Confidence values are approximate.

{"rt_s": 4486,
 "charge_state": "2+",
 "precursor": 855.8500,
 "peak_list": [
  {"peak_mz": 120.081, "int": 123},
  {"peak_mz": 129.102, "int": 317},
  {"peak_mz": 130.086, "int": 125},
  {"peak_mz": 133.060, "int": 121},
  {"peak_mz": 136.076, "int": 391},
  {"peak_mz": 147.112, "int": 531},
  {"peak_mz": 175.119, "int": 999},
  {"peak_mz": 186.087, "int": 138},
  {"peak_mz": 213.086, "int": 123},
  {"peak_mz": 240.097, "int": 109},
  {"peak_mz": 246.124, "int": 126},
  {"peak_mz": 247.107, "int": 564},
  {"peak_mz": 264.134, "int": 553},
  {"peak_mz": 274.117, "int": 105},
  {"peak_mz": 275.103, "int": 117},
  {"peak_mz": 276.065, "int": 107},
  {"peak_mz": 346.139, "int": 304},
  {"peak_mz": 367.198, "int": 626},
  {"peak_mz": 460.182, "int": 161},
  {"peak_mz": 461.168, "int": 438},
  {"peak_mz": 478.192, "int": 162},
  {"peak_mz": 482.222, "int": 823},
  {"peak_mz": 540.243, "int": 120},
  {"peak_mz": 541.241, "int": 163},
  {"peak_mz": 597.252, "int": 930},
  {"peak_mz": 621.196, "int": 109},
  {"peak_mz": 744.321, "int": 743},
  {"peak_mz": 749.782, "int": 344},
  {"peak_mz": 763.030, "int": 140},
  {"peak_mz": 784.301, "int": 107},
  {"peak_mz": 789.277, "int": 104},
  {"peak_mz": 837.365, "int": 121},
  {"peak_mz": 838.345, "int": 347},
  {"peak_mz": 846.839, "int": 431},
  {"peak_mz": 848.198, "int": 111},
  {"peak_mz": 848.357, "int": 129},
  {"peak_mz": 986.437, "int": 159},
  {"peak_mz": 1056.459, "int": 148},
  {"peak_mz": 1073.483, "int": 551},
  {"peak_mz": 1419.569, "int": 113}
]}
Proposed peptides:
- QYADC[Carbamidomethyl]SEIFN[Deamidated]DGYK (99%)
Modified residues: carbamidomethylation on C5 and deamidation on N10; Chemical formula: C74H103N17O28S; Calculated monoisotopic mass: 1709.6879 Da; Precursor mass error: -1.4 ppm; Source protein: Fibrinogen-like protein 1 (FGL1, Q08830)
Marked peaks: {"y1": 147.112, "y3": 367.198, "y4": 482.222, "y5": 597.252, "y6": 744.321, "y8": 986.437, "y9": 1073.483, "y12": 1419.569, "b4": 478.192, "y1-H2O": 129.102, "y1-NH3": 130.086, "y9-NH3": 1056.459, "b2-H2O": 274.117, "b2-NH3": 275.103, "b3-NH3": 346.139, "b4-H2O": 460.182, "b4-NH3": 461.168, "b5-NH3": 621.196, "a2": 264.134, "parent-H2O^2+": 846.839, "internal DC[Carbamidomethyl]": 276.065, "F immonium": 120.081, "Y immonium": 136.076}

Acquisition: Taxon: Homo sapiens. Recorded for this sample: material: ejaculated spermatozoa. enzyme=trypsin. Method used for fragmentation: HCD.